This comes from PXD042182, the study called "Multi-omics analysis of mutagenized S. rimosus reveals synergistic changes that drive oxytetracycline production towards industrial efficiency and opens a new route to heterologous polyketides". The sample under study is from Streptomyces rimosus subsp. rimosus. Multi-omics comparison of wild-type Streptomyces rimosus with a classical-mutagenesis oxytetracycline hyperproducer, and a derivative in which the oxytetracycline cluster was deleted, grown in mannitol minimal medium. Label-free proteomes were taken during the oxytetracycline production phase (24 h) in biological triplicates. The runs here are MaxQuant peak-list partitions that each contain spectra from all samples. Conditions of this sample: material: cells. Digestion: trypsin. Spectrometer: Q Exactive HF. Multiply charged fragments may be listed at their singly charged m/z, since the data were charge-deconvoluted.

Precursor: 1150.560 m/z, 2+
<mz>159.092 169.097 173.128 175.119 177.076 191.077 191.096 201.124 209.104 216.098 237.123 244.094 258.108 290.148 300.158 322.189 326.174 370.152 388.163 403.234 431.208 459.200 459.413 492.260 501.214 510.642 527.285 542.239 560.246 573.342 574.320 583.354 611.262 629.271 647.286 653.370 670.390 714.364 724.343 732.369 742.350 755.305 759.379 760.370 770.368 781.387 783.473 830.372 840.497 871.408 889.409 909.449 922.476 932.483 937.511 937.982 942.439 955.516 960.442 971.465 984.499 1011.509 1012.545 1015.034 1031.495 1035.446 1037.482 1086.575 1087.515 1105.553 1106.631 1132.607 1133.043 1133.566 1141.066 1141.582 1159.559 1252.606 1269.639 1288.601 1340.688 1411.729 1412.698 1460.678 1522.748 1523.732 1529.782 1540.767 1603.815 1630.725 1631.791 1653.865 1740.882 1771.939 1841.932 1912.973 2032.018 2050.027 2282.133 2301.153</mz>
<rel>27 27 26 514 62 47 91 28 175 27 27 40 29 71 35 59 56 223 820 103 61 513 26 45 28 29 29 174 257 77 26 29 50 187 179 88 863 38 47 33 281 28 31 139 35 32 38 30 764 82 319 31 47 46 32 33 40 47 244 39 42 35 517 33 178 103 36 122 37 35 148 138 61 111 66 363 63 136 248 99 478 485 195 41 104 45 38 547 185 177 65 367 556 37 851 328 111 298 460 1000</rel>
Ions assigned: y6 = 670.390, y18 = 1841.932, b3 = 388.163, y8 = 840.497, y17 = 1740.882, y15 = 1540.767, y10 = 1012.545, y1 = 175.119, b4 = 459.200, y14 = 1411.729, y13 = 1340.688, y16 = 1653.865, y11 = 1141.582, y19 = 1912.973, b8 = 889.409, y20 = 2050.027, b7-H2O = 742.350, b5 = 560.246, y12 = 1269.639, b9 = 960.442, b3-H2O = 370.152, b6-H2O = 629.271, b6 = 647.286, b10 = 1031.495, b16 = 1630.725, int. HA = 209.104, b5-H2O = 542.239, b7 = 760.370, y12-NH3 = 1252.606, y20-H2O = 2032.018, y15-H2O = 1522.748, y3 = 403.234, b12 = 1288.601, y6-NH3 = 653.370, b8-H2O = 871.408, y5 = 573.342, y2 = 290.148, b11 = 1159.559, a4 = 431.208, y9 = 955.516, y15-NH3 = 1523.732, b9-H2O = 942.439, y7 = 783.473, a7 = 732.369, y9-H2O = 937.511, int. QE = 258.108, int. SL = 201.124, int. SL-CO = 173.128
Candidate sequences:
1. SYHATSLEAAQEGDGLPGLLDR (0.99)
Mods: none
Calculated monoisotopic mass: 2299.1081 Da
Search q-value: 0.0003
Organism: Streptomyces rimosus
Measured neutral mass: 2299.105 Da
Order not shown by the fragments: S1-Y2, G18-L19